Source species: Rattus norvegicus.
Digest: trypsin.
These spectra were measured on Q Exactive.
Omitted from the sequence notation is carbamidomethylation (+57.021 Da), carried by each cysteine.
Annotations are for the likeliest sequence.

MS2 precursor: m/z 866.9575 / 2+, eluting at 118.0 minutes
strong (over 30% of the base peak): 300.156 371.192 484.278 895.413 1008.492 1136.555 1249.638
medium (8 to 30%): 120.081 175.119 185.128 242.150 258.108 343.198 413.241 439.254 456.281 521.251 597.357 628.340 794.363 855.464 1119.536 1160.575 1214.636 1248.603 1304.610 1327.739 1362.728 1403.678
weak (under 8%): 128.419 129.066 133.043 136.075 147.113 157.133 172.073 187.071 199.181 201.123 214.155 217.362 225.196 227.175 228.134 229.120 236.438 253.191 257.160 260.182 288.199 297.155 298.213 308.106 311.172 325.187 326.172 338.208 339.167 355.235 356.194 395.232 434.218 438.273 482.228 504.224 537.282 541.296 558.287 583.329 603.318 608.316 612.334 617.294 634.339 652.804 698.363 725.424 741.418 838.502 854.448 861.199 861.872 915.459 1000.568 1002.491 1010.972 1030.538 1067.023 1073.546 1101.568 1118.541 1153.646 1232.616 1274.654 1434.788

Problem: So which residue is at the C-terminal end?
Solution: Arginine [R].

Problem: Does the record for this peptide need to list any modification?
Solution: No, there is none to report.

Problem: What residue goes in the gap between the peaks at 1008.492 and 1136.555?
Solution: Here the gap is 128.063, a match for glutamine (Q) with its residue mass of 128.059.

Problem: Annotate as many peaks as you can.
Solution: y(1) 175.12 | y(3) 434.22 | y(4) 521.25 | y(5) 634.34 | y(6) 794.36 | y(7) 895.41 | y(8) 1008.49 | y(9) 1136.56 | y(10) 1249.64 | y(11) 1362.73 | b(2) 185.13 | b(3) 300.16 | b(4) 371.19 | b(5) 484.28 | b(6) 597.36 | b(7) 725.42 | b(8) 838.50 | y(2)-NH3 257.16 | y(4)-NH3 504.22 | y(9)-H2O 1118.54 | y(9)-NH3 1119.54 | y(10)-NH3 1232.62 | a(2) 157.13 | a(4) 343.20 | a(5) 456.28 | internal AD 187.07 | internal LL-CO 199.18 | internal IS 201.12 | internal LQ-CO 214.16 | internal LL 227.18 | internal LQ 242.15 | internal ADA 258.11 | internal ALL 298.21 | internal LLQ 355.24 | internal DALL 413.24 | C(cam) immonium 133.04

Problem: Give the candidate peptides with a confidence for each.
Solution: IADALLQLTCISCVR, almost certain, 99%

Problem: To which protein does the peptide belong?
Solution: Inverted formin 2 (Inf2, A0ABK0LVR6), residues 117 to 131 (shared; other genes: 1).

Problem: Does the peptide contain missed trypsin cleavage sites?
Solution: The peptide contains none.

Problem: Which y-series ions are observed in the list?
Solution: y1, y3, y4, y5, y6, y7, y8, y9, y10 and y11.

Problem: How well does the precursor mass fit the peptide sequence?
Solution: The deviation from the calculated m/z of 866.9579 is -0.4 ppm.